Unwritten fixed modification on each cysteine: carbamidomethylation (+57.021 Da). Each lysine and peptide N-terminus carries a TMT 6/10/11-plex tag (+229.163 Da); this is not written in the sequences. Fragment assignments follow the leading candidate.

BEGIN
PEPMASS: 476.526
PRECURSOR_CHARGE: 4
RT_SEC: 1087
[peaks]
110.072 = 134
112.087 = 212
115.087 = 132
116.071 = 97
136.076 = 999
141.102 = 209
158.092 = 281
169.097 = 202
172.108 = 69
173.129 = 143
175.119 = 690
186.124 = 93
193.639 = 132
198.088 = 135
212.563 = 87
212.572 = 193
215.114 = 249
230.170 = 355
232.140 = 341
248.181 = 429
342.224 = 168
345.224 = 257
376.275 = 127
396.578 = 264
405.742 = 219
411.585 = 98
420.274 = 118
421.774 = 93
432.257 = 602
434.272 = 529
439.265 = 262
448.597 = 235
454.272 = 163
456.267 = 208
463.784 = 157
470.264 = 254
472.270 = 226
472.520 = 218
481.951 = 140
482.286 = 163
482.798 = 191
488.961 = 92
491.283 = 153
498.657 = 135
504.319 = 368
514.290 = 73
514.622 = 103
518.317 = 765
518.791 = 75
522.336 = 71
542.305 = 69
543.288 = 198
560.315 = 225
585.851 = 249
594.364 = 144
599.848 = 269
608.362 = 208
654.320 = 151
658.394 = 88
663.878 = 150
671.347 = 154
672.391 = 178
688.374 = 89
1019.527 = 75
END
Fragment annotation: 175.119 [y1+ +R], 232.140 [y2+ +G], 345.224 [y3+ +I], 432.257 [y4+ +S], 560.315 [y5+ +Q], 688.374 [y6+ +Q], 1019.527 [y9+ +PAY], 193.639 [b1++ +R], 608.362 [b8++], 672.391 [b9++ +Q], 448.597 [b9+++], 491.283 [b10+++ +Q], 158.092 [y1-NH3+], 215.114 [y2-NH3+], 542.305 [y5-H2O+], 543.288 [y5-NH3+], 671.347 [y6-NH3+], 434.272 [b5-NH3++], 482.798 [b6-NH3++], 518.317 [b7-NH3++], 599.848 [b8-NH3++], 663.878 [b9-NH3++], 472.270 [precursor-NH3++++], 141.102 [internal PA-CO], 169.097 [internal PA], 112.087 [Imm-R-NH3], 136.076 [Imm-Y], 230.170 [intact tag], 472.520 [precursor-NH3++++ isotope]
Peptide: RLTQRPAYQQSIGR
Est. probability: 99%
PTMs: only the fixed ones
Chemical formula: C79[13C]4H140N27[15N]O23
Explained intensity: 61%
Bond coverage: 8 of 13
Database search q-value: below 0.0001
Protein's organism: Synechococcus elongatus
Precursor neutral mass: 1902.075 Da
Order not shown by the fragments: L2-R5, P6-Y8

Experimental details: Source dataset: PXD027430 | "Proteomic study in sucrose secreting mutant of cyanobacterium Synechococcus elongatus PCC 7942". Sample origin: Synechococcus elongatus PCC 7942 = FACHB-805. Conditions of this sample: strain: PCC 7942. Digestion: trypsin. The measurements were made on Q Exactive HF.